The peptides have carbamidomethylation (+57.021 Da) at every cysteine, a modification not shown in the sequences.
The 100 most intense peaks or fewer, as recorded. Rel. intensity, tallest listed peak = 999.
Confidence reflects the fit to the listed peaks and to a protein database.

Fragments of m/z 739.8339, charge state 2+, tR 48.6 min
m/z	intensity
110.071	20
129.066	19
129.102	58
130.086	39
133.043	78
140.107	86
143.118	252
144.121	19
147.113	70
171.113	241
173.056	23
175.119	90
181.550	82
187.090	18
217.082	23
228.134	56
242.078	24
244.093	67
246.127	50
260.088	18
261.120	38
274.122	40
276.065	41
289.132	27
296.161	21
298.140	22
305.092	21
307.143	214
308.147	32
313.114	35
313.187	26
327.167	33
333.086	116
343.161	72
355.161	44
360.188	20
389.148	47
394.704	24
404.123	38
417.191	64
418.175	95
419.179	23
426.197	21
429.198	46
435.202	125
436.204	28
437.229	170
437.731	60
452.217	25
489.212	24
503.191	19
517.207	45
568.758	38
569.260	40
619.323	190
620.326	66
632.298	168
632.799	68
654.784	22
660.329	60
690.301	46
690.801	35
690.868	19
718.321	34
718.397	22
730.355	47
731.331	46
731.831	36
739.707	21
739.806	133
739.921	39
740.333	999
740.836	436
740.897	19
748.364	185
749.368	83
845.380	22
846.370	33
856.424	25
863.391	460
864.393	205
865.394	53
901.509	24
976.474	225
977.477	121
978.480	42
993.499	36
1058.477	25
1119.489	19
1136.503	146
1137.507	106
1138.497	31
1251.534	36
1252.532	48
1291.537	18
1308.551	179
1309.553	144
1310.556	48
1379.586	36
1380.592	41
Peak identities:
y1 +K: 147.113
y2 +C: 307.143
y3 +Q: 435.202
y4 +K[Propionyl]: 619.323
y5 +E: 748.364
y6 +D: 863.391
y7 +L: 976.474
y8 +C: 1136.503
y8^2+: 568.758
y9 +D: 1251.534
y10 +G: 1308.551
y10^2+: 654.784
y11 +A: 1379.586
y11^2+: 690.301
b2 +VA: 171.113
b3 +G: 228.134
b4 +D: 343.161
b5 +C: 503.191
y1-H2O: 129.102
y1-NH3: 130.086
y2-H2O: 289.132
y3-H2O: 417.191
y3-NH3: 418.175
y5-H2O: 730.355
y6-H2O: 845.380
y6-NH3: 846.370
y8-NH3: 1119.489
y10-NH3: 1291.537
a2: 143.118
internal-AG: 129.066
internal-GD: 173.056
internal-AGD: 244.093
internal-CL-CO: 246.127
internal-CL: 274.122
internal-DC: 276.065
internal-K[Propionyl]Q: 313.187
internal-GDC: 333.086
internal-DCL: 389.148
internal-AGDC: 404.123
internal-DEK[Propionyl]: 429.198
C(cam) immonium: 133.043
a2 iso1: 144.121
y2 iso1: 308.147
y3-NH3 iso1: 419.179
y3 iso1: 436.204
y8^2+ iso1: 569.260
y4 iso1: 620.326
y11^2+ iso1: 690.801
y5 iso1: 749.368
y6 iso1: 864.393
y6 iso2: 865.394
y7 iso1: 977.477
y7 iso2: 978.480
y8 iso1: 1137.507
y9 iso1: 1252.532
y10 iso1: 1309.553
y10 iso2: 1310.556
y11 iso1: 1380.592
Candidate peptides:
  VAGDCLDEK[Propionyl]QCK, probability 90%
Molecular formula: C59H99N17O23S2
Monoisotopic mass: 1477.6541 Da
Intensity explained: 60%
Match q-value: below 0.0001
Protein: Leucine-rich repeat-containing protein 59 (LRRC59, Q96AG4)
Location: 127-138
Observed mass: 1477.653 Da
Residues the ladder does not order: none

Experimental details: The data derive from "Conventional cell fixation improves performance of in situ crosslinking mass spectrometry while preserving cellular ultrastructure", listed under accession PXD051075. The study's record names Escherichia coli and Homo sapiens. Sample conditions: strain: A549; material: cells; treatment: 4% formaldehyde fixation; dose: 1 mM labeling reagent; time: 30 min labeling; medium: Ham's F-12K with 10% FBS. The protein sample was treated with trypsin for digestion. Fragment spectra were generated by HCD and measured on Orbitrap Eclipse.